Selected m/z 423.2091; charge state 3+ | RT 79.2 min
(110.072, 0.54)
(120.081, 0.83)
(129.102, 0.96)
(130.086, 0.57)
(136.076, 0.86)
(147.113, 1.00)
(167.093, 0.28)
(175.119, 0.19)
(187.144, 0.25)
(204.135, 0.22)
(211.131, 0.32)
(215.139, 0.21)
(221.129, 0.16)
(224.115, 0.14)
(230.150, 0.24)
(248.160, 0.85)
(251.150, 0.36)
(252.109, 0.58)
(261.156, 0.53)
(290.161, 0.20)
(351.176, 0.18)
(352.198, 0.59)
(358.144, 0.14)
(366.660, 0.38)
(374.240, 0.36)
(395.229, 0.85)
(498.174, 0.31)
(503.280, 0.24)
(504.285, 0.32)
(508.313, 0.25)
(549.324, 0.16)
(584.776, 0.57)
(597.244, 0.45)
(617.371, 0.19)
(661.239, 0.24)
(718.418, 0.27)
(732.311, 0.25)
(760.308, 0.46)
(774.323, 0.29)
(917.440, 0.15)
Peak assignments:
* 147.113 = y1 +K
* 248.160 = y2 +T
* 395.229 = y3 +F
* 508.313 = y4 +L
* 917.440 = y7 +MDY
* 584.776 = y9++ +GH[+57.0215]
* 351.176 = b3 +VGH[+57.0215]
* 597.244 = b5 +MD
* 760.308 = b6 +Y
* 130.086 = y1-NH3
* 230.150 = y2-H2O
* 129.102 = a2
* 732.311 = a6
* 224.115 = internal GH[+57.0215]-CO
* 252.109 = internal GH[+57.0215]
* 498.174 = internal GH[+57.0215]MD
* 110.072 = immonium H
* 120.081 = immonium F
* 136.076 = immonium Y
Matches: {"VGH[+57.0215]MDYLFTK": "70%", "something unlisted": "30%"}
Precursor neutral mass: 1266.605 Da

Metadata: Derived from Mus musculus. Recorded for this sample: genotype: wild type; material: bladder; extract: integral membrane fraction (carbonate-extracted); time: adult. The sample was digested using trypsin.